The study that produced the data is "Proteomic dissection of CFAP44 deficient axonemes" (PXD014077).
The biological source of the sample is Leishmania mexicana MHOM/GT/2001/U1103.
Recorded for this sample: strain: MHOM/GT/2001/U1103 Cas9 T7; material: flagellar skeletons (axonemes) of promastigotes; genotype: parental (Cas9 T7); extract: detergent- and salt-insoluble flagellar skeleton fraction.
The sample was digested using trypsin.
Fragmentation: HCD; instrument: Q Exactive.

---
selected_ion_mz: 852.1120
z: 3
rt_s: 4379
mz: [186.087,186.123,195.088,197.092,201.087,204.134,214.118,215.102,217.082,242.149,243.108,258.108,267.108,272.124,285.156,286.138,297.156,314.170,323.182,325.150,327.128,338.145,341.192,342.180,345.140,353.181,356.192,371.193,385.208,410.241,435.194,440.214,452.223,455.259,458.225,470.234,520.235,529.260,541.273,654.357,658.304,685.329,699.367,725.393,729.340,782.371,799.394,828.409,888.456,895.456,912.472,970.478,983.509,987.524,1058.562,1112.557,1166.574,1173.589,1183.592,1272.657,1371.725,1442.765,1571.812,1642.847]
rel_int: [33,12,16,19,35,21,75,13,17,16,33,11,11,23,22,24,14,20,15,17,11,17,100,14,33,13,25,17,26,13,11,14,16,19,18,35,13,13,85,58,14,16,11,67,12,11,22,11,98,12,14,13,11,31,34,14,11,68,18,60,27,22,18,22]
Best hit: VNAGLSEQLAEAVVDAVYAIAEHGK [0.99]
Modifications: none
Theoretical neutral mass: 2553.3075 Da
Precursor error: +2.6 ppm
Explained intensity: 91%
Protein: Chaperonin TCP20 (LMXM_13_1660, E9APJ0)
Organism: Leishmania mexicana
Observed mass: 2553.314 Da
Fragment matches: 186.087 is int NA, 186.123 is a2, 195.088 is int HG, 197.092 is b2-NH3, 201.087 is int AE, 204.134 is y2, 214.118 is b2, 215.102 is int VD, 217.082 is int SE, 242.149 is int QL, 243.108 is int NAG, 258.108 is int EQ, 267.108 is int EH, 272.124 is int AEA, 285.156 is b3, 286.138 is int VDA, 314.170 is int LAE, 323.182 is y3-H2O, 325.150 is b4-NH3, 327.128 is int SEQ-H2O, 338.145 is int AEH, 341.192 is y3, 342.180 is b4, 345.140 is int SEQ, 353.181 is int EQL-H2O, 356.192 is int NAGL, 371.193 is int EQL, 385.208 is int LAEA, 452.223 is y4-H2O, 455.259 is b5, 458.225 is int LSEQ, 470.234 is y4, 541.273 is y5, 654.357 is y6, 725.393 is y7, 782.371 is b8-NH3, 799.394 is b8, 888.456 is y8, 895.456 is b9-NH3, 912.472 is b9, 983.509 is b10, 987.524 is y9, 1058.562 is y10, 1112.557 is b11, 1166.574 is b12-NH3, 1173.589 is y11, 1183.592 is b12, 1272.657 is y12, 1371.725 is y13, 1442.765 is y14, 1571.812 is y15, 1642.847 is y16